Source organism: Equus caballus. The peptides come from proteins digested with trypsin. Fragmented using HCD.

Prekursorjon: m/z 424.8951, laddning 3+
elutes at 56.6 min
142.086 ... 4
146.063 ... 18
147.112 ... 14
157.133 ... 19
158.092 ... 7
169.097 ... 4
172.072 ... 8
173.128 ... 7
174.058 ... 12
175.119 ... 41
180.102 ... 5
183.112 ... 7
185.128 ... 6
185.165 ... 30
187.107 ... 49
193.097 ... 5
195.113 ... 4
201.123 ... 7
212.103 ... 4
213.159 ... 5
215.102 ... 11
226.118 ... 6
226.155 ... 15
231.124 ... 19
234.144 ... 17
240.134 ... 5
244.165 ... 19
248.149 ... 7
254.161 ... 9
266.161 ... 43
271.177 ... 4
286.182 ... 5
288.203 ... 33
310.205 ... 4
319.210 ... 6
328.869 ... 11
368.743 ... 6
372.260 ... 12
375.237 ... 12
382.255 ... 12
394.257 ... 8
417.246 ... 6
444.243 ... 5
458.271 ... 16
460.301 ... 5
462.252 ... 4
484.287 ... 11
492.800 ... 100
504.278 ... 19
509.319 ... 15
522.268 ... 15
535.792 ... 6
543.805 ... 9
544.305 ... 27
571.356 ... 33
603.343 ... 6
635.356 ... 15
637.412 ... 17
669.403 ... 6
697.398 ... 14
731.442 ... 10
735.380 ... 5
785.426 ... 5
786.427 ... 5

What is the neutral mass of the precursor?
A neutral mass of 1271.663 Da follows from (m/z − 1.00728) × 3.

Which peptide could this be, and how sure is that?
* (+42.01)-MDPRKVSELR, 99%

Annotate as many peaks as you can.
175.119 = y1; 288.203 = y2; 417.246 = y3; 504.278 = y4; 603.343 = y5; 731.442 = y6; 492.800 = y8^2; 328.869 = y8^3; 174.058 = b1; 158.092 = y1-NH3; 271.177 = y2-NH3; 484.287 = y8-NH3^2; 146.063 = a1; 382.255 = PRK internal; 444.243 = KVSE internal; 697.398 = PRKVSE internal